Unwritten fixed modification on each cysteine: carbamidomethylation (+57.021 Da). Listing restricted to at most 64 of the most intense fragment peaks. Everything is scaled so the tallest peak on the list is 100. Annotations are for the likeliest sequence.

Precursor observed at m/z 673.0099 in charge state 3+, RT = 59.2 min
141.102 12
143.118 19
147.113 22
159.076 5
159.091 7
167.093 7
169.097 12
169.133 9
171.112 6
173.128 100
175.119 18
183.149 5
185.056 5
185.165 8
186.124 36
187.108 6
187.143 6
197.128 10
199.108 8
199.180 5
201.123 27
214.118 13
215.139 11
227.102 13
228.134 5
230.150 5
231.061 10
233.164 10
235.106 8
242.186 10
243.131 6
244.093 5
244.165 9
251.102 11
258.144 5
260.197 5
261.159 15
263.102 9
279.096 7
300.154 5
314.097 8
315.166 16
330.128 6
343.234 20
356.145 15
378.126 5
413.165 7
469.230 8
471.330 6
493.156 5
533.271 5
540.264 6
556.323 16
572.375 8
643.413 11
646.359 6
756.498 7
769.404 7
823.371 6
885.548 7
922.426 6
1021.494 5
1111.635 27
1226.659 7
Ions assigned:
  147.113 y1 +K
  343.234 y3 +PV
  471.330 y4 +K
  572.375 y5 +T
  643.413 y6 +A
  756.498 y7 +L
  885.548 y8 +E
  1111.635 y10 +PE
  556.323 y10++
  1226.659 y11 +D
  201.123 b2 +SI
  315.166 b3 +N
  173.128 a2
  330.128 internal-VDD
  356.145 internal-PEE
  378.126 internal-DDF
  469.230 internal-PEEL
  493.156 internal-DDFD
  540.264 internal-PEELA
Candidates, best first: {"SINVDDFDPEELATKPVK": "confident"}
Chemical formula: C89H141N21O32
Calculated monoisotopic mass: 2016.0052 Da
Backbone bonds with an ion: 11 of 17
Neutral mass: 2016.008 Da
Order not shown by the fragments: S1-I2, V4-F7, P9-E10, P16-V17

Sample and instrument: Species sampled: Escherichia coli. The sample was digested using trypsin. Note that the data were acquired on Q Exactive with HCD fragmentation.